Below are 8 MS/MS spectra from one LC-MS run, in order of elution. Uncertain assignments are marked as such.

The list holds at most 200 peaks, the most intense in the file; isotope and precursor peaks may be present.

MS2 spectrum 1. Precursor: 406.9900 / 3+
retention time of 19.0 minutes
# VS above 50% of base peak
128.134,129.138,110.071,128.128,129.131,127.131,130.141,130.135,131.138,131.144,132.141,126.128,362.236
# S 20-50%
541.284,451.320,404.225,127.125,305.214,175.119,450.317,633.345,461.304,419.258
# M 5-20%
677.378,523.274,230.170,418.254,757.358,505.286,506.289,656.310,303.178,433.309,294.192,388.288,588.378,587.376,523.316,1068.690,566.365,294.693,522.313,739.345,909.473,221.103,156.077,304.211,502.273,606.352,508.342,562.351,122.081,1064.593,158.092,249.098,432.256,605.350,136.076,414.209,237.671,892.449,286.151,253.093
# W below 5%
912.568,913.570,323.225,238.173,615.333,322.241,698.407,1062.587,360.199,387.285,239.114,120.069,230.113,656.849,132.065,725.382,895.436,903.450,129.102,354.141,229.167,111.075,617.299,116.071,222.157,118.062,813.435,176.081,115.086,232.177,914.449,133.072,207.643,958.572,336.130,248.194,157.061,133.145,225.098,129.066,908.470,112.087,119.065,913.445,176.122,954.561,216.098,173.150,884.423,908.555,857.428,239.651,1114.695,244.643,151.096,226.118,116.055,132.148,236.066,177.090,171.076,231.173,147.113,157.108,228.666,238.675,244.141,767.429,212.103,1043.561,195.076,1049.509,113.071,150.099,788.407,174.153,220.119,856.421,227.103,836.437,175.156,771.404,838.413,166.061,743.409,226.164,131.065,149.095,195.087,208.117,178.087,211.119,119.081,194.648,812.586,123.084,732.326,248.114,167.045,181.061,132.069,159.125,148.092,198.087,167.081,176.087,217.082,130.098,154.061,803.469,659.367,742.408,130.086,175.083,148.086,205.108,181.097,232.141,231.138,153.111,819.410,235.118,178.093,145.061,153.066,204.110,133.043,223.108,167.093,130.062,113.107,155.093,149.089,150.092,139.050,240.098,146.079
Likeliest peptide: unidentified

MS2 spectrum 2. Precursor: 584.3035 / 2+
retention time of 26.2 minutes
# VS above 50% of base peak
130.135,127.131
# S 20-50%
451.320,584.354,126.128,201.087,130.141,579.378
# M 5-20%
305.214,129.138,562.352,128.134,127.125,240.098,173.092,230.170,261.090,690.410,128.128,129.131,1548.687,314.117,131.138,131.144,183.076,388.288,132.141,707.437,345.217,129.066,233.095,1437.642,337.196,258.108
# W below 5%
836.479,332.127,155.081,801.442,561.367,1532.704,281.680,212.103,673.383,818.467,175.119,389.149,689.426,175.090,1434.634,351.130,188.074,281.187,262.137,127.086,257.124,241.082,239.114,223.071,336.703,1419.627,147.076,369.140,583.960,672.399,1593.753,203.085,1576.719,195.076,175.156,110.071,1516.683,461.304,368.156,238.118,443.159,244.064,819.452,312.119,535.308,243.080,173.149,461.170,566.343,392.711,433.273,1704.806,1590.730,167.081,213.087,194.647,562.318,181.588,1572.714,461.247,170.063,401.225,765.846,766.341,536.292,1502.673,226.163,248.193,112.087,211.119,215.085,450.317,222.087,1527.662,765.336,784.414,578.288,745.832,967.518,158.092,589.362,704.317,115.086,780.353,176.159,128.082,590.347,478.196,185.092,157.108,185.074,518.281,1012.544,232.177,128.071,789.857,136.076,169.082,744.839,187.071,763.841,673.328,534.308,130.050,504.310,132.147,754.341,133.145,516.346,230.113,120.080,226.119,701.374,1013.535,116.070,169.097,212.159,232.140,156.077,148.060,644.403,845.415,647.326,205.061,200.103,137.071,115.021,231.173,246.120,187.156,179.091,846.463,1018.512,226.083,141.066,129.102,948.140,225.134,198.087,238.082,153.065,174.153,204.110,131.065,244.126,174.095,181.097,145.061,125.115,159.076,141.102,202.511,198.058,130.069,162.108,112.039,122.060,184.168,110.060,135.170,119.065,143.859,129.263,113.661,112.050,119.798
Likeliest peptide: [Acetyl]-M[Oxidation]AAEAAGGK[TMTpro]
Reliability: very low
Could also be: [Acetyl]-M[Oxidation]AAEAGAGK[TMTpro] (very low)
These differ by one swap of neighbours.
Peak annotations, taking the likeliest candidate: 130.135 (reporter), 127.131 (reporter), 451.320 (y1), 126.128 (reporter), 130.141 (reporter), 305.214 (tag ion), 129.138 (reporter), 128.134 (reporter), 127.125 (reporter), 261.090 (b2), 690.410 (y5-NH3), 128.128 (reporter), 129.131 (reporter), 314.117 (b3-H2O), 131.138 (reporter), 131.144 (reporter), 132.141 (reporter), 707.437 (y5), 233.095 (a2), 836.479 (y6), 332.127 (b3), 818.467 (y6-H2O), 257.124 (int(AAGG)), 443.159 (b4-H2O), 819.452 (y6-NH3), 243.080 (b2-H2O), 461.170 (b4), 132.147 (reporter), 133.145 (reporter), 200.103 (int(AAG))

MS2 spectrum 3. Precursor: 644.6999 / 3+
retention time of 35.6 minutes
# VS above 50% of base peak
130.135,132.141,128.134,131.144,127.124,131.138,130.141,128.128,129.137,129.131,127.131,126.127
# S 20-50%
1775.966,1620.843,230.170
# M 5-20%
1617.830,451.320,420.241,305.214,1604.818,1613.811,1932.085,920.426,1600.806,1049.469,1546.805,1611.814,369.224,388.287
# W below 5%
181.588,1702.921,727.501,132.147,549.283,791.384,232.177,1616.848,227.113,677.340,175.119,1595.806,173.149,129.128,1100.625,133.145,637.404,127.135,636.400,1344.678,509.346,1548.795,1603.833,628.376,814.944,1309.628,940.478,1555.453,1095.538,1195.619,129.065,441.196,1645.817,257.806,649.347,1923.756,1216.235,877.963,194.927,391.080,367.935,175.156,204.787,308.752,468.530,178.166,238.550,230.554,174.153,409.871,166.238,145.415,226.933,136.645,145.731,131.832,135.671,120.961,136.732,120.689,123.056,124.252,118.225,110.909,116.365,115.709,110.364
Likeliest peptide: [TMTpro]-DEQNEEK[TMTpro]K[TMTpro]
Reliability: fairly high
Could also be: none close
Molecular formula: C64[13C]21H141N15[15N]6O28; Order not fixed by the main ion series: none
Peak annotations: 130.135 (reporter), 132.141 (reporter), 128.134 (reporter), 131.144 (reporter), 127.124 (reporter), 131.138 (reporter), 130.141 (reporter), 128.128 (reporter), 129.137 (reporter), 129.131 (reporter), 127.131 (reporter), 126.127 (reporter), 451.320 (y1), 420.241 (b1), 305.214 (tag ion), 1932.085 (precursor), 920.426 (b5), 1049.469 (b6), 132.147 (reporter), 549.283 (b2), 791.384 (b4), 677.340 (b3), 129.128 (reporter), 133.145 (reporter), 127.135 (reporter), 628.376 (y5 2+), 649.347 (a3)

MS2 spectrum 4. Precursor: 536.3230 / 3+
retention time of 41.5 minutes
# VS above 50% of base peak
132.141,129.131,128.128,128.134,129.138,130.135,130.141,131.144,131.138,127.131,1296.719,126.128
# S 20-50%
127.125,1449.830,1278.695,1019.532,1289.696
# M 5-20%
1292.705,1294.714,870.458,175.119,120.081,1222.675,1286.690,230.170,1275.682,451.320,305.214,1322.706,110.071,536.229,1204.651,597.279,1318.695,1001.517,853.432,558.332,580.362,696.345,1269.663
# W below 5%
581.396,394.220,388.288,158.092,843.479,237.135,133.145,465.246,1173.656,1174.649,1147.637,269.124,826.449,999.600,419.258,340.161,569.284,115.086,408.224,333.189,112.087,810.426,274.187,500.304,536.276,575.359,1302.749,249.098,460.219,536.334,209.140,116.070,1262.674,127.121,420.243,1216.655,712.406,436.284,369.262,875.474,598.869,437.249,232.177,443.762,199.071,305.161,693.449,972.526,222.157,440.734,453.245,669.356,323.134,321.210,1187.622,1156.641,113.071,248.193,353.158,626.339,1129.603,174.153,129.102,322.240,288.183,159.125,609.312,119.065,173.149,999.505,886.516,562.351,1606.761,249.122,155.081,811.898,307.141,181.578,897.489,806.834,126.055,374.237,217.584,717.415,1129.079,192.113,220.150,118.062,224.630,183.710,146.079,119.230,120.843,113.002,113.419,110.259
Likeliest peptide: [TMTpro]-NRPGNALEK[TMTpro]
Reliability: fairly high
Could also be: none close
Molecular formula: C57[13C]14H121N17[15N]4O20; Order not fixed by the main ion series: P3-N5
Peak annotations: 132.141 (reporter), 129.131 (reporter), 128.128 (reporter), 128.134 (reporter), 129.138 (reporter), 130.135 (reporter), 130.141 (reporter), 131.144 (reporter), 131.138 (reporter), 127.131 (reporter), 126.128 (reporter), 127.125 (reporter), 451.320 (y1), 305.214 (tag ion), 558.332 (b2-NH3), 580.362 (y2), 843.479 (b5), 133.145 (reporter), 826.449 (b5-NH3), 419.258 (b1), 112.087 (imm R-NH3), 575.359 (b2), 127.121 (reporter), 712.406 (b4-NH3), 693.449 (y3), 1156.641 (b8), 288.183 (b2 2+), 562.351 (y2-H2O), 897.489 (b6-NH3)

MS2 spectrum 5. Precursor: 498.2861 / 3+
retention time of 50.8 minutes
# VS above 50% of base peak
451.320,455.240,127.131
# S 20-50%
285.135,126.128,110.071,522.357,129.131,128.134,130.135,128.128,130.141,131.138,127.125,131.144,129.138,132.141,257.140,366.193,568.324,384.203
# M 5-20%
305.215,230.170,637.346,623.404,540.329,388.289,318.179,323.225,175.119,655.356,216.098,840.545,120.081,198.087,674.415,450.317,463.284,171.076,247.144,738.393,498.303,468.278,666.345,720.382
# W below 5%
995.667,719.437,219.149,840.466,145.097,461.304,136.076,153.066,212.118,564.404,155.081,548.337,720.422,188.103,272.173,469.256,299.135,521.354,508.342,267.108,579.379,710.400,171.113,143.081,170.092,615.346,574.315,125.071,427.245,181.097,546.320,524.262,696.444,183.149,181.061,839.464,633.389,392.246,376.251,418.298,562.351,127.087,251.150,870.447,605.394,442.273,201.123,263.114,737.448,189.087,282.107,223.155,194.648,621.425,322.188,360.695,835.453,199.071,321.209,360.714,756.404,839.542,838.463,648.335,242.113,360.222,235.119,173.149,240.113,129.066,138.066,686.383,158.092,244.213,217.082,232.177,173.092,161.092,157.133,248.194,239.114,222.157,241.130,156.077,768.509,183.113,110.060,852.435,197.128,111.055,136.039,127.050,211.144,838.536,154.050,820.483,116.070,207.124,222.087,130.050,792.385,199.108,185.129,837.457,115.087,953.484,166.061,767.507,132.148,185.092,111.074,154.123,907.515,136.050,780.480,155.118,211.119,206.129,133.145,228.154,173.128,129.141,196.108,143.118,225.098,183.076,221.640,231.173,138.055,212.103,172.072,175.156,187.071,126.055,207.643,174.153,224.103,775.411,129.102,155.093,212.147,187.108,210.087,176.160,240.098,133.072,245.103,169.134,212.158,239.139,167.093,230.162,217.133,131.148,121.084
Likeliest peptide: no peptide assigned

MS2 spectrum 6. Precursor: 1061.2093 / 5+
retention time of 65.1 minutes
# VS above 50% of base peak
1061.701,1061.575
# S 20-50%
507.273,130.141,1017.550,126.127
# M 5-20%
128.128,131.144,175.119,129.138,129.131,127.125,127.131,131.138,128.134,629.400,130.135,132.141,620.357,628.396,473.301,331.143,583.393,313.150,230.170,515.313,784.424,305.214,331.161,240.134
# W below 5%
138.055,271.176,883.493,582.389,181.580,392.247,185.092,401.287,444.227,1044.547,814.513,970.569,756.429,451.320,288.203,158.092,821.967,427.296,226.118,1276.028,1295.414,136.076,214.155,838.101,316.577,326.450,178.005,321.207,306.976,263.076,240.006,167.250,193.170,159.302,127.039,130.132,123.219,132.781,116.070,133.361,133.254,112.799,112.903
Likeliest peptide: none found

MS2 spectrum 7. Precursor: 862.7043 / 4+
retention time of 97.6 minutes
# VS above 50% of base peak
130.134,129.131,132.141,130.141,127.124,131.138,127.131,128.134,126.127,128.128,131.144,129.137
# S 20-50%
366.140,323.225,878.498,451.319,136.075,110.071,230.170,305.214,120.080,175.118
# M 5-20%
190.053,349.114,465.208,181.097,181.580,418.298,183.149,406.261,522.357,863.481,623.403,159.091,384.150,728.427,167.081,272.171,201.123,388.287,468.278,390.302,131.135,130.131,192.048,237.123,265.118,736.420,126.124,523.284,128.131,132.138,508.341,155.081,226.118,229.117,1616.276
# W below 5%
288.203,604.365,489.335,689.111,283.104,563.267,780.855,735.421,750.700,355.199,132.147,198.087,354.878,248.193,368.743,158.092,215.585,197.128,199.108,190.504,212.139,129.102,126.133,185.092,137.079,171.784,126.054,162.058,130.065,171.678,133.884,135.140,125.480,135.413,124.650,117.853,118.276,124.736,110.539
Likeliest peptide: no reliable match

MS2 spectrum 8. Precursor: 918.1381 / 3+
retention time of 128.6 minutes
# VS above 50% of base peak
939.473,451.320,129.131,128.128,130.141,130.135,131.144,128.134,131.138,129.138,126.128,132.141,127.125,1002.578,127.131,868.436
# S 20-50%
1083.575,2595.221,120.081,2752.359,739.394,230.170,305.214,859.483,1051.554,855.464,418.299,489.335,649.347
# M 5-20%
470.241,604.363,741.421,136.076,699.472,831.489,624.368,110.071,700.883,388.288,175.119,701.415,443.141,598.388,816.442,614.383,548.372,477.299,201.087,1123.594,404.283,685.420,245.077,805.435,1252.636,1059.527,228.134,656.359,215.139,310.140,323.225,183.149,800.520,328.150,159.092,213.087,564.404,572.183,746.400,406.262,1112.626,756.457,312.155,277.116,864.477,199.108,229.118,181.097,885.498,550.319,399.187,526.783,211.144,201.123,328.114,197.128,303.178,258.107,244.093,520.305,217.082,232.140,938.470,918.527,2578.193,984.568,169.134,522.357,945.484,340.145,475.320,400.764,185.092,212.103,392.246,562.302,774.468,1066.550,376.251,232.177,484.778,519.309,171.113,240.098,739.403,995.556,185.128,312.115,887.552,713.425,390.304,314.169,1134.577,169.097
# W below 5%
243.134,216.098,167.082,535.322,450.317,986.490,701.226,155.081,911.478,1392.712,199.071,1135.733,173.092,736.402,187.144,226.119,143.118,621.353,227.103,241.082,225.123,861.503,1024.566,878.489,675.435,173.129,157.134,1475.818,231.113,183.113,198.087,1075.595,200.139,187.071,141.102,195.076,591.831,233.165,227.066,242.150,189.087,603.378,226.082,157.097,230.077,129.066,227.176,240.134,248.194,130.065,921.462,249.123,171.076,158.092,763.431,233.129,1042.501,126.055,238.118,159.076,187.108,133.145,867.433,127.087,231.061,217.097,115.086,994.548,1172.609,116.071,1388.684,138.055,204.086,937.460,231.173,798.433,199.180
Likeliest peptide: not identified
Seems to contain ions of: [TMTpro]-LAPITSDPTEAAAVGAVEASFK[TMTpro] (3+, m/z 918.51): 451.320 (y1), 489.335 (b2), 598.388 (y2), 685.420 (y3), 699.472 (b4), 756.457 (y4), 800.520 (b5), 885.498 (y5), 887.552 (b6), 984.568 (y6), 1002.578 (b7), 1112.626 (y8)

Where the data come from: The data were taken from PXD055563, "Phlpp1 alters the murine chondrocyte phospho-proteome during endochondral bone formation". Source species: Mus musculus. Experimental condition: material: chondrocytes; extract: total protein (unenriched); fraction: 06. Proteolysis: trypsin. Data were collected on Orbitrap Fusion Lumos.